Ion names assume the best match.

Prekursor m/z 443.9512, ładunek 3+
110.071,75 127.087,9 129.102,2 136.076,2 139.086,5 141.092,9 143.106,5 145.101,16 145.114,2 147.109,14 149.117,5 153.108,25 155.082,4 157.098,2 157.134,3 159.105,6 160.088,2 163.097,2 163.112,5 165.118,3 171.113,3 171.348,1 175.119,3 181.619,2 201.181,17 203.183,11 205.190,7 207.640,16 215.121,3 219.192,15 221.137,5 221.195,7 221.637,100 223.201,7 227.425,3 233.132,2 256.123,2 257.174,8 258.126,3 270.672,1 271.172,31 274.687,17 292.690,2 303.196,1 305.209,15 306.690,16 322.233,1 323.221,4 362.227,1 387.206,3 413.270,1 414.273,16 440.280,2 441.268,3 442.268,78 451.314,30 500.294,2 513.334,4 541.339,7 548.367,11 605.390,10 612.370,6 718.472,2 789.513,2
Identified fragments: 110.071 = immonium H, 127.087 = GP-CO internal, 155.082 = GP internal, 171.113 = VA internal, 221.637 = b1++, 271.172 = b2++, 274.687 = y2++, 303.196 = y3++, 305.209 = tag ion, 306.690 = b3++, 414.273 = a1, 442.268 = b1, 451.314 = y1, 513.334 = a2, 541.339 = b2, 548.367 = y2, 605.390 = y3, 612.370 = b3, 718.472 = y4, 789.513 = y5
Ranked matches: {"[iTRAQ8plex]-HVALGPK[iTRAQ8plex]": "98%"}
Error: -5.4 ppm
Matched intensity: 65%
Neutral mass: 1328.832 Da
Order not shown by the fragments: none

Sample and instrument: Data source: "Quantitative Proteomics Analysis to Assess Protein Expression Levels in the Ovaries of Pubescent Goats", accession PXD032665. The specimen is from Capra hircus. Conditions of this sample: strain: Anhui white goat; material: ovary; itraq mix: prepubertal and pubertal ovaries. Digest: trypsin. Instrument used: Q Exactive HF.